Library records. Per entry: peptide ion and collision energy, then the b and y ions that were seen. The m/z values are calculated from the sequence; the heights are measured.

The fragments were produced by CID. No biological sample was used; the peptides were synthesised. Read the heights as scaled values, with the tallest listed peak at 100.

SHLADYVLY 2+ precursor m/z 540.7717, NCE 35
182.081 / 36% (y1); 205.113 / 1% (b4^2); 225.098 / 1% (b2); 295.165 / 57% (y2); 338.182 / 1% (b3)
344.158 / 1% (b6^2); 393.693 / 11% (b7^2); 394.234 / 11% (y3); 409.219 / 1% (b4); 450.235 / 88% (b8^2)
497.256 / 1% (y8^2); 524.246 / 3% (b5); 557.297 / 2% (y4); 672.324 / 1% (y5); 687.310 / 4% (b6)
743.361 / 1% (y6); 786.378 / 100% (b7); 856.445 / 1% (y7); 899.462 / 97% (b8)

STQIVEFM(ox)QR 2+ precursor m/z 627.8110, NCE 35
175.119 / 1% (y1); 189.087 / 1% (b2); 303.178 / 11% (y2); 317.146 / 18% (b3); 363.666 / 1% (y5^2)
413.200 / 3% (y6^2); 430.230 / 38% (b4); 450.213 / 22% (y3); 529.298 / 43% (b5); 533.771 / 35% (y8^2)
584.295 / 4% (y9^2); 597.281 / 53% (y4); 658.341 / 19% (b6); 726.324 / 100% (y5); 805.409 / 11% (b7)
825.392 / 99% (y6); 938.476 / 33% (y7); 952.444 / 9% (b8); 1066.535 / 3% (y8); 1080.503 / 6% (b9)

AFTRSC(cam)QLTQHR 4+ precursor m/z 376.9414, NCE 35
147.417 / 1% (y3^3); 175.119 / 1% (y1); 181.100 / 1% (y4^3); 218.794 / 6% (y5^3); 219.113 / 6% (b2)
238.634 / 1% (b4^2); 261.480 / 1% (y6^3); 271.146 / 1% (y4^2); 282.150 / 1% (b5^2); 312.178 / 1% (y2)
314.824 / 1% (y7^3); 320.160 / 1% (b3); 327.688 / 2% (y5^2); 343.835 / 1% (y8^3); 362.166 / 1% (b6^2)
391.717 / 1% (y6^2); 395.868 / 2% (y9^3); 426.195 / 1% (b7^2); 429.551 / 100% (y10^3); 440.236 / 2% (y3)
444.216 / 1% (b11^3); 471.732 / 1% (y7^2); 476.262 / 1% (b4); 478.574 / 17% (y11^3); 515.248 / 2% (y8^2)
533.261 / 1% (b9^2); 541.284 / 1% (y4); 563.294 / 1% (b5); 593.299 / 1% (y9^2); 597.290 / 1% (b10^2)
643.823 / 1% (y10^2); 654.368 / 1% (y5); 665.820 / 1% (b11^2); 717.357 / 1% (y11^2); 723.324 / 1% (b6)
782.427 / 1% (y6); 942.457 / 1% (y7); 1029.489 / 1% (y8)

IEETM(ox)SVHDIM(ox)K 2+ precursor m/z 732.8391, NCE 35
243.134 / 15% (b2); 294.148 / 22% (y2); 372.177 / 15% (b3); 407.232 / 28% (y3); 423.213 / 1% (y7^2)
472.213 / 5% (b8^2); 473.224 / 6% (b4); 496.731 / 5% (y8^2); 522.259 / 61% (y4); 529.727 / 4% (b9^2)
547.254 / 32% (y9^2); 586.269 / 21% (b10^2); 611.776 / 90% (y10^2); 620.260 / 12% (b5); 659.318 / 100% (y5)
676.297 / 56% (y11^2); 707.292 / 10% (b6); 758.387 / 16% (y6); 806.360 / 12% (b7); 845.419 / 38% (y7)
943.419 / 45% (b8); 992.454 / 16% (y8); 1058.446 / 58% (b9); 1093.502 / 27% (y9); 1171.530 / 37% (b10)
1222.544 / 20% (y10); 1318.565 / 30% (b11)

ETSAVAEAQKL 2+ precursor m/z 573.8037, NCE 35
231.098 / 5% (b2); 260.197 / 31% (y2); 318.130 / 2% (b3); 330.190 / 1% (y6^2); 379.724 / 1% (y7^2)
388.255 / 7% (y3); 389.167 / 7% (b4); 415.243 / 1% (y8^2); 459.293 / 46% (y4); 488.235 / 31% (b5)
508.256 / 34% (b10^2); 509.282 / 4% (y10^2); 559.272 / 13% (b6); 588.335 / 32% (y5); 659.372 / 100% (y6)
688.315 / 19% (b7); 758.441 / 23% (y7); 759.352 / 14% (b8); 829.478 / 8% (y8); 887.411 / 34% (b9)
916.510 / 19% (y9); 1015.505 / 11% (b10); 1017.557 / 1% (y10)

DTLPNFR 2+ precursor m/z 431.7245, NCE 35
175.119 / 1% (y1); 217.082 / 11% (b2); 267.145 / 8% (y4^2); 322.187 / 1% (y2); 323.687 / 18% (y5^2)
330.166 / 14% (b3); 374.211 / 1% (y6^2); 427.219 / 1% (b4); 436.230 / 1% (y3); 533.283 / 100% (y4)
541.262 / 1% (b5); 646.367 / 22% (y5); 688.330 / 1% (b6); 747.415 / 1% (y6)

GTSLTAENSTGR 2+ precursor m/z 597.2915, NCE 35
175.119 / 2% (y1); 232.140 / 18% (y2); 246.108 / 1% (b3); 332.156 / 1% (y6^2); 333.188 / 23% (y3)
359.193 / 11% (b4); 418.199 / 3% (y8^2); 420.220 / 25% (y4); 460.240 / 25% (b5); 474.741 / 5% (y9^2)
518.257 / 28% (y10^2); 531.277 / 25% (b6); 534.263 / 39% (y5); 568.781 / 4% (y11^2); 660.320 / 13% (b7)
663.306 / 75% (y6); 734.343 / 92% (y7); 774.363 / 12% (b8); 835.390 / 100% (y8); 861.395 / 10% (b9)
948.474 / 7% (y9); 962.443 / 10% (b10); 1019.464 / 5% (b11); 1035.506 / 8% (y10)

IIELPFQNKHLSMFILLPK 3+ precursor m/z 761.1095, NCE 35
227.175 / 7% (b2); 235.670 / 1% (y4^2); 244.166 / 6% (y2); 292.213 / 1% (y5^2); 356.218 / 17% (b3)
357.250 / 5% (y3); 431.267 / 1% (y7^2); 469.302 / 5% (b4); 470.334 / 4% (y4); 474.783 / 1% (y8^2)
531.325 / 1% (y9^2); 542.313 / 2% (b9^2); 566.355 / 2% (b5); 583.418 / 2% (y5); 667.385 / 12% (b11^2)
713.423 / 2% (b6); 730.486 / 11% (y6); 776.421 / 3% (b13^2); 784.953 / 2% (y13^2); 841.482 / 3% (b7)
849.955 / 3% (b14^2); 858.487 / 7% (y14^2); 861.527 / 4% (y7); 907.013 / 100% (y15^2); 948.559 / 14% (y8)
955.525 / 3% (b8); 963.039 / 3% (b16^2); 963.555 / 31% (y16^2); 1019.582 / 33% (b17^2); 1028.077 / 90% (y17^2)
1061.643 / 6% (y9); 1068.108 / 3% (b18^2); 1083.620 / 1% (b9); 1084.619 / 6% (y18^2); 1198.702 / 3% (y10)
1220.679 / 1% (b10); 1326.797 / 1% (y11); 1333.763 / 1% (b11); 1440.840 / 1% (y12); 1551.835 / 1% (b13)
1698.904 / 1% (b14); 1811.988 / 1% (b15); 1813.019 / 1% (y15)

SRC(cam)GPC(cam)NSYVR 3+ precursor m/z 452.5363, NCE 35
175.119 / 11% (y1); 219.129 / 2% (y3^2); 231.100 / 2% (b4^2); 244.140 / 18% (b2); 262.645 / 2% (y4^2)
274.187 / 26% (y2); 279.626 / 23% (b5^2); 319.666 / 9% (y5^2); 359.642 / 100% (b6^2); 404.171 / 11% (b3)
416.663 / 73% (b7^2); 437.251 / 94% (y3); 448.208 / 2% (y7^2); 460.179 / 13% (b8^2); 461.193 / 29% (b4)
476.719 / 8% (y8^2); 524.283 / 70% (y4); 541.711 / 11% (b9^2); 556.734 / 45% (y9^2); 558.245 / 13% (b5)
591.245 / 14% (b10^2); 634.785 / 5% (y10^2); 638.326 / 93% (y5); 718.276 / 17% (b6); 798.356 / 8% (y6)
832.319 / 2% (b7); 895.409 / 1% (y7); 919.351 / 1% (b8); 952.431 / 1% (y8)

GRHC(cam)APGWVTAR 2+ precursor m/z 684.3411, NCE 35
214.130 / 14% (b2); 246.156 / 4% (y2); 340.158 / 1% (b6^2); 345.190 / 1% (y6^2); 347.204 / 7% (y3)
351.189 / 12% (b3); 368.669 / 4% (b7^2); 393.716 / 1% (y7^2); 429.235 / 6% (y8^2); 446.272 / 11% (y4)
461.709 / 16% (b8^2); 509.250 / 1% (y9^2); 511.219 / 23% (b4); 511.243 / 23% (b9^2); 561.767 / 16% (b10^2)
577.780 / 39% (y10^2); 582.257 / 34% (b5); 597.285 / 12% (b11^2); 632.352 / 7% (y5); 679.309 / 1% (b6)
689.373 / 4% (y6); 736.331 / 6% (b7); 786.426 / 100% (y7); 857.463 / 50% (y8); 922.410 / 17% (b8)
1017.493 / 53% (y9); 1021.478 / 27% (b9); 1122.526 / 7% (b10); 1154.552 / 82% (y10); 1193.563 / 26% (b11)